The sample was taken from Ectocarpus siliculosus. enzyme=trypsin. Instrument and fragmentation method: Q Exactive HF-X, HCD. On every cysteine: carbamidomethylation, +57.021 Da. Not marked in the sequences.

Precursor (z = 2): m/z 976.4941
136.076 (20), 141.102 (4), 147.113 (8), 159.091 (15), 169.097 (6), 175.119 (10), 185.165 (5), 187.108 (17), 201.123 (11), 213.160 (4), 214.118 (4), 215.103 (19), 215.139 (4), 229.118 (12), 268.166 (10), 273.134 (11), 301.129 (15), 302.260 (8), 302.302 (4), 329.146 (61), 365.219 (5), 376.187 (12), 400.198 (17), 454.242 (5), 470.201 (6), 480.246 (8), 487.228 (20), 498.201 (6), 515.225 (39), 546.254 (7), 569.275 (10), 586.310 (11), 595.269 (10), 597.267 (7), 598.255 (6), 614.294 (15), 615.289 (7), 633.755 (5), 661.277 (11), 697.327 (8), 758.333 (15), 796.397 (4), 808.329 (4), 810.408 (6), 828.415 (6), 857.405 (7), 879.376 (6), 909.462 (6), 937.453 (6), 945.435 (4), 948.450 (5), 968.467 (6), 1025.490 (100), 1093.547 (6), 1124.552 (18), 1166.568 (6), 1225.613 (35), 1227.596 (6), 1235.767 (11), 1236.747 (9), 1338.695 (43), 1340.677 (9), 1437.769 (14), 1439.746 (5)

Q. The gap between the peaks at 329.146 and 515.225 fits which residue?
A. The gap comes to 186.079. The residue that fits is tryptophan (W), residue mass 186.079.

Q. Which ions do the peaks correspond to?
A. {"y1+ +K": 147.113, "y3+ +FA": 365.219, "y4+ +D": 480.246, "y5+ +D": 595.269, "y6+ +Y": 758.333, "y7+ +V": 857.405, "y9+ +PA": 1025.490, "y10+ +V": 1124.552, "y11+ +T": 1225.613, "y12+ +L": 1338.695, "y13+ +V": 1437.769, "b2+ +DV": 215.103, "b3+ +N": 329.146, "b4+ +W": 515.225, "b5+ +V": 614.294, "b7+ +LT": 828.415, "y2-NH3+": 201.123, "b4-NH3+": 498.201, "b5-NH3+": 597.267, "b7-H2O+": 810.408, "b12-NH3+": 1340.677, "a2+": 187.108, "a4+": 487.228, "int. PA-CO": 141.102, "int. PA": 169.097, "int. VL-CO": 185.165, "int. VL": 213.160, "int. VN": 214.118, "int. LT": 215.139, "int. VPA": 268.166, "int. NW-CO": 273.134, "int. NW": 301.129, "int. VNW": 400.198, "int. PAVYD": 546.254, "imm. Y": 136.076, "imm. W": 159.091}

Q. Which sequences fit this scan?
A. DVNWVLTVPAVYDDFAK
Estimated probability: 0.99